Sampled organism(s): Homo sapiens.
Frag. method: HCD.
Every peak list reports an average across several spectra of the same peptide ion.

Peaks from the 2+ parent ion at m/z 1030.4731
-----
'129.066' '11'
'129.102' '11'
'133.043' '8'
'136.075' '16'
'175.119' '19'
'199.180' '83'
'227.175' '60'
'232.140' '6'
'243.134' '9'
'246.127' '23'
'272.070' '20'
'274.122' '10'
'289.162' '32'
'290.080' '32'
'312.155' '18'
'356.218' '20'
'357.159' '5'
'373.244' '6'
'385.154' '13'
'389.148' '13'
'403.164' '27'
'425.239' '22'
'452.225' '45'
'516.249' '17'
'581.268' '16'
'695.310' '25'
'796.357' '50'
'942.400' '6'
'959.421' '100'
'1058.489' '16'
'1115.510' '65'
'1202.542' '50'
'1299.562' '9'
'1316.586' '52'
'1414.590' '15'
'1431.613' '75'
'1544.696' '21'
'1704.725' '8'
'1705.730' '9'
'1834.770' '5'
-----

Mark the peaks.
175.119 y(1) +R; 232.140 y(2) +G; 289.162 y(3) +G; 452.225 y(4) +Y; 581.268 y(5) +E; 695.310 y(6) +N; 796.357 y(7) +T; 959.421 y(8) +Y; 1058.489 y(9) +V; 1115.510 y(10) +G; 1202.542 y(11) +S; 1316.586 y(12) +N; 1431.613 y(13) +D; 1544.696 y(14) +I; 1704.725 y(15) +C(cam); 227.175 b(2) +II; 356.218 b(3) +E; 516.249 b(4) +C(cam); 942.400 y(8)-NH3; 1299.562 y(12)-NH3; 1414.590 y(13)-NH3; 199.180 a(2); 243.134 internal IE; 246.127 internal C(cam)I-CO; 272.070 internal EC(cam)-H2O; 274.122 internal C(cam)I; 290.080 internal EC(cam); 385.154 internal IEC(cam)-H2O; 389.148 internal C(cam)ID; 403.164 internal IEC(cam); 133.043 imm(C(cam)); 136.075 imm(Y); 1705.730 y(15) iso1

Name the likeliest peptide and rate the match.
IIEC(cam)IDNSGVYTNEYGGR
Estimated probability: 99%